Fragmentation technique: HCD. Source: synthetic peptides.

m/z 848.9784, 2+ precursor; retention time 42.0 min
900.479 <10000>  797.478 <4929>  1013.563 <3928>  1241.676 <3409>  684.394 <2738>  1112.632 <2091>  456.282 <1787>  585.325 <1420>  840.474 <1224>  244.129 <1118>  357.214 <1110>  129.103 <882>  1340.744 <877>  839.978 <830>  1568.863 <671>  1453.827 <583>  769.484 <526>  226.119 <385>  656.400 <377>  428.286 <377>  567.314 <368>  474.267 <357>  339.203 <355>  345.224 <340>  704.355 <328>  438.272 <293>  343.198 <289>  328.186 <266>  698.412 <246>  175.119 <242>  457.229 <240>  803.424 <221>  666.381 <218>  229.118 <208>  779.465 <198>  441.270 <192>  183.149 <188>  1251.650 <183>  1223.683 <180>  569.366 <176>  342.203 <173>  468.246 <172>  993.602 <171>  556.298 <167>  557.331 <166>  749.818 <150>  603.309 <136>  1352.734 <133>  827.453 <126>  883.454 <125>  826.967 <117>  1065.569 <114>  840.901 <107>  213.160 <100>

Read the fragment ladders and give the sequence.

Precursor m/z = 848.9784, charge = 2+, neutral mass = 1695.942 Da.

The y ladder begins at 19.018 (water plus a proton) and is read from the C-terminus:
y1 175.119: +156.101 = R
y3 345.224: +170.105 = a gap consistent with A + V, or G + L/I
y4 474.267: +129.043 = E
y5 603.309: +129.042 = E
y6 704.355: +101.046 = T
y7 803.424: +99.069 = V
y8 900.479: +97.055 = P
y9 1013.563: +113.084 = L/I
y10 1112.632: +99.069 = V
y11 1241.676: +129.044 = E
y12 1340.744: +99.068 = V
y13 1453.827: +113.083 = L/I
y14 1568.863: +115.036 = D
From: last y ion; to: whole peptide (MH+); difference: 128.09 = K

b ladder, read from the N-terminal end, beginning with a proton (1.007):
b2 244.129: +243.122 = a gap consistent with D + K, or R + S
b3 357.214: +113.085 = L/I
b4 456.282: +99.068 = V
b5 585.325: +129.043 = E
b6 684.394: +99.069 = V
b7 797.478: +113.084 = L/I
b9 993.602: +196.124 = a gap consistent with P + V
b11 1223.683: +230.081 = a gap consistent with E + T
b12 1352.734: +129.051 = E
Interval from the last b ion to the full peptide (MH+ less H2O): 326.20 = an unread stretch

Partial sequence: KDLVEVLPVTEE{170.105}R. L stands for leucine or isoleucine, which have the same mass.

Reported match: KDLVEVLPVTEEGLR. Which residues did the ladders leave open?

The gap of 170.105 is GL, calculated 170.106.
Its calculated mass is 1695.941 Da, and the precursor gives 1695.942.

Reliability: 0.99
Fragment assignments: 175.119 = y1+, 213.160 = internal LV, 226.119 = b2-H2O+, 229.118 = internal DL, 244.129 = b2+, 328.186 = internal DLV, 339.203 = b3-H2O+, 342.203 = internal LVE, 345.224 = y3+, 357.214 = b3+, 428.286 = a4+, 438.272 = b4-H2O+, 441.270 = internal LVEV, 456.282 = b4+, 457.229 = internal DLVE, 474.267 = y4+, 557.331 = a5+, 567.314 = b5-H2O+, 585.325 = b5+, 603.309 = y5+, 656.400 = a6+, 666.381 = b6-H2O+, 684.394 = b6+, 704.355 = y6+, 769.484 = a7+, 779.465 = b7-H2O+, 797.478 = b7+, 803.424 = y7+, 839.978 = precursor-H2O++, 840.474 = precursor-H2O++ iso1, 883.454 = y8-NH3+, 900.479 = y8+, 993.602 = b9+, 1013.563 = y9+, 1112.632 = y10+, 1223.683 = b11+, 1241.676 = y11+, 1340.744 = y12+, 1352.734 = b12+, 1453.827 = y13+, 1568.863 = y14+